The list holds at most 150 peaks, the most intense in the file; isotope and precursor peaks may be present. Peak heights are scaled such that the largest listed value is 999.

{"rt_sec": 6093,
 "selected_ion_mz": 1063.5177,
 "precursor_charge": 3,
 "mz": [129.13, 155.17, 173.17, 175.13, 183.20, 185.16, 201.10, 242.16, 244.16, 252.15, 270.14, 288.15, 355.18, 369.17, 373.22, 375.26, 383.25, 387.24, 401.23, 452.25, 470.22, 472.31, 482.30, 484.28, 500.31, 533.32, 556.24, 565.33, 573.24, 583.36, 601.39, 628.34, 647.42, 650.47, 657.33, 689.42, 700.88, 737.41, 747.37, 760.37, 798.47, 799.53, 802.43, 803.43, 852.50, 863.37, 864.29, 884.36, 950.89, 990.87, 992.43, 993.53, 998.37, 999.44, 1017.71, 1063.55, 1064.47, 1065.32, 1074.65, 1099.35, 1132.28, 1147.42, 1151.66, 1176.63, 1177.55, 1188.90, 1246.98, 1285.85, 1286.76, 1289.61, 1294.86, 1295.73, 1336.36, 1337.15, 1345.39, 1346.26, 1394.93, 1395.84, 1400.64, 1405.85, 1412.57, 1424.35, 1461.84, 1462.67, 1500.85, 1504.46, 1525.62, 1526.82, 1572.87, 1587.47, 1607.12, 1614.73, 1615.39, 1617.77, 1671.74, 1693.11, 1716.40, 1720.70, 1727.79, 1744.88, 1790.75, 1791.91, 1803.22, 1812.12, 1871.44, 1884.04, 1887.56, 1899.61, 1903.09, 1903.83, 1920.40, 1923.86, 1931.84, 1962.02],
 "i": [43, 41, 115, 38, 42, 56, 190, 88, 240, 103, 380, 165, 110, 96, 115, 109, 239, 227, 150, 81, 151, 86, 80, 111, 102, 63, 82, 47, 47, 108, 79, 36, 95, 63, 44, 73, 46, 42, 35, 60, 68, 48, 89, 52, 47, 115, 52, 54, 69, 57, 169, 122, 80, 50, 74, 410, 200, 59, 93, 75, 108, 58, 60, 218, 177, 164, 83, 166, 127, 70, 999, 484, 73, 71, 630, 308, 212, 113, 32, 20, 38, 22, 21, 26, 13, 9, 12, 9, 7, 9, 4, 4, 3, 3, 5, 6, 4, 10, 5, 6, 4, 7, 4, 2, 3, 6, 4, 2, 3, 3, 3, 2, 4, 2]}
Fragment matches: 244.16 = y2, 375.26 = y3, 533.32 = y5, 647.42 = y6, 760.37 = y7, 863.37 = y8, 992.43 = y9, 1176.63 = y11, 1289.61 = y12, 1461.84 = y14, 1074.65 = y20^2+, 1132.28 = y21^2+, 1188.90 = y22^2+, 1294.86 = y24^2+, 1345.39 = y25^2+, 1394.93 = y26^2+, 201.10 = b2, 288.15 = b3, 401.23 = b4, 500.31 = b5, 601.39 = b6, 1727.79 = b16, 129.13 = y1-H2O, 183.20 = b2-H2O, 270.14 = b3-H2O, 383.25 = b4-H2O, 482.30 = b5-H2O, 583.36 = b6-H2O, 173.17 = a2, 373.22 = a4, 472.31 = a5, 998.37 = b19-H2O^2+ or b19-NH3^2+, 864.29 = y8 M+1, 993.53 = y9 M+1, 1177.55 = y11 M+1
Peptide: ISSIVTPDLDDNKAEEGDILAECINSAMPK, 0.99
Chemical formula: C134H222N34O51S2
Theoretical neutral mass: 3187.5265 Da
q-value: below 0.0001
Species: Mus musculus

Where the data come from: Organism of origin: Mus musculus. Digestion of the proteins employed trypsin. Mass spectrometer Orbitrap Fusion, fragmentation HCD. Expect fragment mass errors of up to 0.5 m/z.